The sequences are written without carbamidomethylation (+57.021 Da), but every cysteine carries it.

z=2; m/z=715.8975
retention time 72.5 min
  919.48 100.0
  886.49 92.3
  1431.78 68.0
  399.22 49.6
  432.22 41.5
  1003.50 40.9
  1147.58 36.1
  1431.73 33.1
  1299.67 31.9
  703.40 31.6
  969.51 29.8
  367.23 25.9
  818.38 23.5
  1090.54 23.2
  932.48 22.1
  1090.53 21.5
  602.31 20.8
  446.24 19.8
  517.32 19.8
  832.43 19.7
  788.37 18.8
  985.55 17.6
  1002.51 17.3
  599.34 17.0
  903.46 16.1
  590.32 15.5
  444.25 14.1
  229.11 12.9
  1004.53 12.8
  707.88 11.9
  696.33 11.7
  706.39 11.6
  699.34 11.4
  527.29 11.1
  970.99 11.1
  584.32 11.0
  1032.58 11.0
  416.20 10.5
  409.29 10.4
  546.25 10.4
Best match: LGIDISEIKSENL
Confidence in the match: 90%
Modified residues: none; Theoretical neutral mass: 1429.7664 Da; Precursor error: +9.8 ppm; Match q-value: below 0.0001; Precursor neutral mass: 1429.780 Da; Order not shown by the fragments: L1-I3, K9-N12
Fragment matches: 590.32 [y5+] | 703.40 [y6+] | 832.43 [y7+] | 919.48 [y8+] | 1147.58 [y10+] | 399.22 [b4+] | 599.34 [b6+] | 1299.67 [b12+] | 229.11 [y2-NH3+] | 584.32 [b11-H2O++]

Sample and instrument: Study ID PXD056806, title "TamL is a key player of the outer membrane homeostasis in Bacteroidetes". In terms of species, the sample is from Flavobacterium johnsoniae. Experimental condition: medium: CYE medium. The enzyme used for digestion was trypsin. Spectra were acquired on timsTOF Pro.